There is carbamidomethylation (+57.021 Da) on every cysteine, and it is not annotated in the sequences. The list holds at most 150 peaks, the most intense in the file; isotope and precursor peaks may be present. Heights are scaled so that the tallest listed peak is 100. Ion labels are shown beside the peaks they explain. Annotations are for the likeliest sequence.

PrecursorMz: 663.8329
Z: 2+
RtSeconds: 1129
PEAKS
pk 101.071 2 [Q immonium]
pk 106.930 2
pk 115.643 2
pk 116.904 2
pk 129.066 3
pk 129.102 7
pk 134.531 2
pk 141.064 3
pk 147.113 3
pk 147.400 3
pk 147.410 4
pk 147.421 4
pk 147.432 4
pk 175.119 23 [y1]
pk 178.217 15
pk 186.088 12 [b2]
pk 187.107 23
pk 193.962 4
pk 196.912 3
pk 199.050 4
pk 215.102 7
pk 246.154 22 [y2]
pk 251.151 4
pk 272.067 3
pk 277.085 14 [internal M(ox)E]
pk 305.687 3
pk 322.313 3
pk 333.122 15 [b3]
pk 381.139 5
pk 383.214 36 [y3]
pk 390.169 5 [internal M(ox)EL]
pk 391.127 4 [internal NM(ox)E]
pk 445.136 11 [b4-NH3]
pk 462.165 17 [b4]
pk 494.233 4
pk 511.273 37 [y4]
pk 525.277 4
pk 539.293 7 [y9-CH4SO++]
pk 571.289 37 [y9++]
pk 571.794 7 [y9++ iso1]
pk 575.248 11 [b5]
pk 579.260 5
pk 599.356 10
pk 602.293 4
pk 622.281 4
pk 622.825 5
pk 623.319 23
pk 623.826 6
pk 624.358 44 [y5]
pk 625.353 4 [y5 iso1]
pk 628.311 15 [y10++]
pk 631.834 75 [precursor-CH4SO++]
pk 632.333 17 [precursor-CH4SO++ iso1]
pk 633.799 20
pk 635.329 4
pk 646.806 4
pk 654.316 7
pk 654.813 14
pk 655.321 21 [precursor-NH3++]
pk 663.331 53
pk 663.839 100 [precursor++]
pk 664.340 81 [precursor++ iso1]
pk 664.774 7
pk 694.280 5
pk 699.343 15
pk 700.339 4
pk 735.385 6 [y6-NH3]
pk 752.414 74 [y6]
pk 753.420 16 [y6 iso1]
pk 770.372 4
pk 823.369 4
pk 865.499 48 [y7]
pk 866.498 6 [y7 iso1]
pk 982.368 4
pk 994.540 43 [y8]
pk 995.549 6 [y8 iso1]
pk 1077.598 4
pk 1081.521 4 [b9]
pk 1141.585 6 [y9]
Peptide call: ANM(ox)ELQLQHAR (almost certain)
Modifications: oxidation on M3
Calculated monoisotopic mass: 1325.6510 Da
Share of listed intensity explained: 72%
Bond coverage: 10 of 10
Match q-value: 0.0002
Neutral mass: 1325.651 Da
Order not fixed by the main ion series: none

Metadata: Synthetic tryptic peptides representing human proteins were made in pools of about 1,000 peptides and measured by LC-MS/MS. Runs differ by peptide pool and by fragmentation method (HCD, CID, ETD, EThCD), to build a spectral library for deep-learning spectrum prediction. Experimental condition: run type: standard; material: synthetic tryptic peptide pool. Fragmentation was carried out by HCD, with Orbitrap Fusion ETD as the instrument. Source: synthetic peptides.